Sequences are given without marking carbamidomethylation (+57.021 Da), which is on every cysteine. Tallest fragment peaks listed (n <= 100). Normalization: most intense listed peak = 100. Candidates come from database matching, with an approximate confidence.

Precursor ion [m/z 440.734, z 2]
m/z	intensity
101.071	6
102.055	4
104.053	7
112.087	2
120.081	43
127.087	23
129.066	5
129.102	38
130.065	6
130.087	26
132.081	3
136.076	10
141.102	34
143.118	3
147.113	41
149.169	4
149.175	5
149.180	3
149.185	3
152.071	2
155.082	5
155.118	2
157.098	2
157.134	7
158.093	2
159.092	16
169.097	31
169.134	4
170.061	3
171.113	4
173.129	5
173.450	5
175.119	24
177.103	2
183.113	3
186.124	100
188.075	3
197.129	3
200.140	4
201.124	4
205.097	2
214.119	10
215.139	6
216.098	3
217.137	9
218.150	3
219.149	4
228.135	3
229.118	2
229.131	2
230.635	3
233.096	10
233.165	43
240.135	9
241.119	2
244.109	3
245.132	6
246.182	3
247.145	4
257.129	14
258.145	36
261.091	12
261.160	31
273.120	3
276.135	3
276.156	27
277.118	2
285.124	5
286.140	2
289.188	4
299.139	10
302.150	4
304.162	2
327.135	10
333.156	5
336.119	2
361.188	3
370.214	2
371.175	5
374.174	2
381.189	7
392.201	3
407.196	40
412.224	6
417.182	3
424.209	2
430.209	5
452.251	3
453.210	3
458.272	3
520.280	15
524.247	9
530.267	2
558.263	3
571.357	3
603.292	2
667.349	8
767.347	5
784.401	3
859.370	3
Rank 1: NVFIMEK
Conf.: high
Could also be: none close
Elemental formula: C40H65N9O11S | Calculated mass: 879.4524 Da | Matched intensity: 43% | Cleavages seen: 5 of 6 | Protein: Chaperone protein HtpG (htpG, Q8RGH4) | Neutral mass: 879.453 Da
Fragment matches: 102.06 -> Imm-E, 104.05 -> Imm-M, 120.08 -> Imm-F, 129.10 -> y1-H2O+, 130.09 -> y1-NH3+, 147.11 -> y1+, 186.12 -> a2+, 214.12 -> b2+, 258.15 -> y2-H2O+, 276.16 -> y2+, 361.19 -> b3+, 374.17 -> int. IME, 392.20 -> int. FIM, 407.20 -> y3+, 520.28 -> y4+, 667.35 -> y5+

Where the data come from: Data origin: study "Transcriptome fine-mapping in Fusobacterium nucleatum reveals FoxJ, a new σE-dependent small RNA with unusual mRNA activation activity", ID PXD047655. The sample comes from Fusobacterium nucleatum subsp. nucleatum ATCC 23726. Sample details: strain: ATCC 23726; material: cells; genome: NZ_CP028109.1. The proteins had been digested by trypsin. MS instrument: Orbitrap Fusion | fragmentation: HCD.